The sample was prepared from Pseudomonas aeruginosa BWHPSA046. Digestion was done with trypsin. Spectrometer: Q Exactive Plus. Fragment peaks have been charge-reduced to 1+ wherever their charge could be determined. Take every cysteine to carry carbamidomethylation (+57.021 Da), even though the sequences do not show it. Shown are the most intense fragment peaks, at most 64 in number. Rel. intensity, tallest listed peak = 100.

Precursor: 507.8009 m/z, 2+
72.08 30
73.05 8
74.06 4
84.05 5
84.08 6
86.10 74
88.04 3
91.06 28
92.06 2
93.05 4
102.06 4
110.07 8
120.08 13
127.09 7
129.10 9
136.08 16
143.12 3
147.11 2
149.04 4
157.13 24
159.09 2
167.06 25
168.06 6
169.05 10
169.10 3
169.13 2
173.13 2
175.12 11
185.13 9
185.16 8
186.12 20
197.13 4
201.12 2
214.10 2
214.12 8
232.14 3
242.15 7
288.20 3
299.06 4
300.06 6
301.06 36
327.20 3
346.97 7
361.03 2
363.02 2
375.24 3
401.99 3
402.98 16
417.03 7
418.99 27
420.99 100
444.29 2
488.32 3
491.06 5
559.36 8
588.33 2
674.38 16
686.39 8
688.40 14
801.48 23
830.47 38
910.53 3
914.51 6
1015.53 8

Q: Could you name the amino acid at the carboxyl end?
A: Arginine, written R.

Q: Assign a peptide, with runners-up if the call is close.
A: ALGVDALSLR (0.99)

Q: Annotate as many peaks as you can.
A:
- imm V, 72.08
- imm L/I, 86.10
- imm D, 88.04
- a2, 157.13
- y1, 175.12
- b2, 185.13
- b3, 242.15
- y2, 288.20
- y3, 375.24
- y4, 488.32
- y5, 559.36
- y6, 674.38
- y8, 830.47

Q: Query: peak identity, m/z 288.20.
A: You are looking at y2 at m/z 288.20, which corresponds to the last 2 residues (LR), charge 1+.

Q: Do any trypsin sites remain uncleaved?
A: Missed sites: 0.